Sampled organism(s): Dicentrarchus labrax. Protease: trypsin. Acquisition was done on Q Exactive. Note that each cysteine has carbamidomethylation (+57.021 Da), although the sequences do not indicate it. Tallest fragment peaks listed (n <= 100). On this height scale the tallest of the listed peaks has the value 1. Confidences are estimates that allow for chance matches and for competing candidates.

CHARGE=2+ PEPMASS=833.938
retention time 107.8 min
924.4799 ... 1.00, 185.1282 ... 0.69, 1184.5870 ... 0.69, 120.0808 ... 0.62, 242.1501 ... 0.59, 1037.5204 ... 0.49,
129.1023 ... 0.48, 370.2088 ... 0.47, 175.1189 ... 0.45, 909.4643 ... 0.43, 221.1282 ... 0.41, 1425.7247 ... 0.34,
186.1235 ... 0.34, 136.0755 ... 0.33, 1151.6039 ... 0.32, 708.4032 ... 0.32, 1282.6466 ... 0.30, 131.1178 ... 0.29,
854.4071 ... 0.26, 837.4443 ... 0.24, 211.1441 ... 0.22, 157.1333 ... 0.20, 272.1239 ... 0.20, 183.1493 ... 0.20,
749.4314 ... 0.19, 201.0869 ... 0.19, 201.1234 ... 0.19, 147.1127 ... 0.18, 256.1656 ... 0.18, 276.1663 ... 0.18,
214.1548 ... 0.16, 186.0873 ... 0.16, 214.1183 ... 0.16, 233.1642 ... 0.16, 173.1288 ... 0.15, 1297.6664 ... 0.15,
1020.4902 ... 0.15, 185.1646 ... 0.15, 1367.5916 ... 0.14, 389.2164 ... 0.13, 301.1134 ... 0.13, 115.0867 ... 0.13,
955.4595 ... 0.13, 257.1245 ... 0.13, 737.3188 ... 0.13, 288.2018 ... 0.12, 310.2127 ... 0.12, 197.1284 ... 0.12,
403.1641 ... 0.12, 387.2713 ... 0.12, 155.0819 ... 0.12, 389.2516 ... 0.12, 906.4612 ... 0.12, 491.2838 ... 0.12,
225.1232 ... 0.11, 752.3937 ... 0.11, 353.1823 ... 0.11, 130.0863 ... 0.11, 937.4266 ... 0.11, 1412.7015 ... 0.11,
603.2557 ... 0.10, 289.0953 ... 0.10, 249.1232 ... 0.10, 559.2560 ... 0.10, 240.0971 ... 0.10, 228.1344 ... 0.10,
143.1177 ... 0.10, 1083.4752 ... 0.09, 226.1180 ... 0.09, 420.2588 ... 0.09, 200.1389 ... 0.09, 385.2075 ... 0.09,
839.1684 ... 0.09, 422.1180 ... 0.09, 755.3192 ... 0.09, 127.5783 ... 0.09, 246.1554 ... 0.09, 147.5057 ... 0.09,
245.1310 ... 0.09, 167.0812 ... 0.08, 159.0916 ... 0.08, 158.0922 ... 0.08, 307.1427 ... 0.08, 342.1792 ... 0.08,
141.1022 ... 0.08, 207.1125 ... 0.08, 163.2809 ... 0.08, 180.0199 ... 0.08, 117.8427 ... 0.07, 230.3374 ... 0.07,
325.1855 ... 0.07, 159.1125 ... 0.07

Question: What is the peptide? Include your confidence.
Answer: LQQLFQCSQFVIR (secure, 99%)

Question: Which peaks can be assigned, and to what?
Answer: 120.08 = F immonium, 158.09 = y1-NH3, 175.12 = y1, 214.15 = a2, 225.12 = b2-NH3, 242.15 = b2, 288.20 = y2, 353.18 = b3-NH3, 370.21 = b3, 387.27 = y3, 389.22 = internal QLF, 749.43 = y6, 909.46 = y7, 1020.49 = y8-NH3, 1037.52 = y8, 1184.59 = y9, 1297.67 = y10, 1425.72 = y11

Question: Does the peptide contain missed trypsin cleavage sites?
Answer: No.

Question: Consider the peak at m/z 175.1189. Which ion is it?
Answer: The peak at m/z 175.1189 is assigned to y1, which represents the last residue (R), charge 1+.